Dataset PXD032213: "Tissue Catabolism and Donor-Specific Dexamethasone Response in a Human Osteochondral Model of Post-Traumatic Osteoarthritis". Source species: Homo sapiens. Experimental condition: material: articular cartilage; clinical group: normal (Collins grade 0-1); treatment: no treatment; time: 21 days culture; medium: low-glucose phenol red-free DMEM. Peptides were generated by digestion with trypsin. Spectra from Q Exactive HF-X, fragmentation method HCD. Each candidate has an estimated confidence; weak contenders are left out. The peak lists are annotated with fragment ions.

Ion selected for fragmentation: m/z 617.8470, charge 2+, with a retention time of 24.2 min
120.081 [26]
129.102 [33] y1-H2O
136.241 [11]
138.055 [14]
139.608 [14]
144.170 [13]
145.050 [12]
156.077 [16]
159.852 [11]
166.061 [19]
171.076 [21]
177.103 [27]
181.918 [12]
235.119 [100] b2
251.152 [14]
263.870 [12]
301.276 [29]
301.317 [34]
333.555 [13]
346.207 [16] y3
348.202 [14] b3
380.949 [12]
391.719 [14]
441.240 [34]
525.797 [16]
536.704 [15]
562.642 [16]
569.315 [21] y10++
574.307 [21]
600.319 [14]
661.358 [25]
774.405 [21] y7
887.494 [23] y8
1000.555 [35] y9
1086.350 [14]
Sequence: PHLLVEAEQAK
Match probability: 0.99
Modifications: none
Monoisotopic mass: 1233.6717 Da
Precursor error: +6.2 ppm
Matched intensity: 36%
Backbone bonds with an ion: 5 of 10
Species: Homo sapiens
Neutral mass: 1233.679 Da
Termini: one end was not made by the enzyme